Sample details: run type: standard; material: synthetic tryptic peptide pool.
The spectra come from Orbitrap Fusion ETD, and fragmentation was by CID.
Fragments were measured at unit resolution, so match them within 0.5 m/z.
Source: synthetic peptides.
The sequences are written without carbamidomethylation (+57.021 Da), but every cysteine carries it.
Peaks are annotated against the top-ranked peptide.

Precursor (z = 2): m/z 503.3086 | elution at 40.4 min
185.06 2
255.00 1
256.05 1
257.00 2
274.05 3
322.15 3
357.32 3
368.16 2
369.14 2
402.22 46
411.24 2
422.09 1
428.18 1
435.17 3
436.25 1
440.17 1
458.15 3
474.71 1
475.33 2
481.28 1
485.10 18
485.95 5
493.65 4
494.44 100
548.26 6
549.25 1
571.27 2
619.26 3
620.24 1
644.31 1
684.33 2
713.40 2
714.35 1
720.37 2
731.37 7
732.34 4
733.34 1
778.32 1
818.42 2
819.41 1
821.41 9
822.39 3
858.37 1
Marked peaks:
322.15	y2 +FR
435.17	y3 +I
548.26	y4 +L
619.26	y5 +A
720.37	y6 +T
821.41	y7 +T
411.24	y7^2
185.06	b2 +IA
458.15	b5 +TTA
402.22	y7-H2O^2
494.44	prec-H2O^2
436.25	y3 13C
549.25	y4 13C
620.24	y5 13C
822.39	y7 13C
Top candidate: IATTALIFR
Assignment confidence: near certain, 99%
Modifications: none; Share of listed intensity explained: 71%; Backbone bonds with an ion: 6 of 8; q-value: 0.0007; Cleavage: one end was not made by the enzyme